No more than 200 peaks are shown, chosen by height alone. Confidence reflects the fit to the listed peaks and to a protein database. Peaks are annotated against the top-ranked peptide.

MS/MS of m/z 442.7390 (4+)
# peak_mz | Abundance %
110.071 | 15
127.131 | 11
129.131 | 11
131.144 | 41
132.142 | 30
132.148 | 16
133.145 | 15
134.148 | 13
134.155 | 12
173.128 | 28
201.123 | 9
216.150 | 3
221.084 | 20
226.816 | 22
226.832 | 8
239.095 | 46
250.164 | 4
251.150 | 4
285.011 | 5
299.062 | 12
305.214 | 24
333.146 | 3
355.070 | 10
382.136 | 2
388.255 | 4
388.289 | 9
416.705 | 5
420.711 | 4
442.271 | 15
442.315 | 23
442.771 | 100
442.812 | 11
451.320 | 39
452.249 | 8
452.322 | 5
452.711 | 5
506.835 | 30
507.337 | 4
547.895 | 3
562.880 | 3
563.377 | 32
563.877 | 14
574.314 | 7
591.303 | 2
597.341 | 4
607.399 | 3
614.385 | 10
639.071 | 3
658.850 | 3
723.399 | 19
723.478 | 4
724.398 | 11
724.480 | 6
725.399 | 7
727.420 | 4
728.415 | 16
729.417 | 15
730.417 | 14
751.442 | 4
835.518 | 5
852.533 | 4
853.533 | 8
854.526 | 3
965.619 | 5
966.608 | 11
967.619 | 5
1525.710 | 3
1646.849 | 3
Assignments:
H immonium 110.071
reporter 127.131
reporter 129.131
reporter 131.144
reporter 132.142
reporter 132.148
reporter 133.145
reporter 134.148
reporter 134.155
y3+++ 251.150
whole tag 305.214
y1 451.320
b1 452.249
y1 isotope 452.322
b5++ 452.711
b3-CH4SO 574.314
y2 614.385
y8++ 658.850
y3 751.442
Possible identities: {"[TMTpro]-M[Oxidation]ADEHLHYK[TMTpro]": "high, 98%"}
PTMs: a TMTpro tag on the N-terminus, oxidation on M1 and a TMTpro tag on K9
Chemical formula: C66[13C]14H124N16[15N]4O22S
Error: -0.1 ppm
Cleavages seen: 5 of 8
Observed mass: 1766.927 Da
Order taken from the database: A2-H5

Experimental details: Digested with trypsin. Data were collected on Orbitrap Fusion Lumos.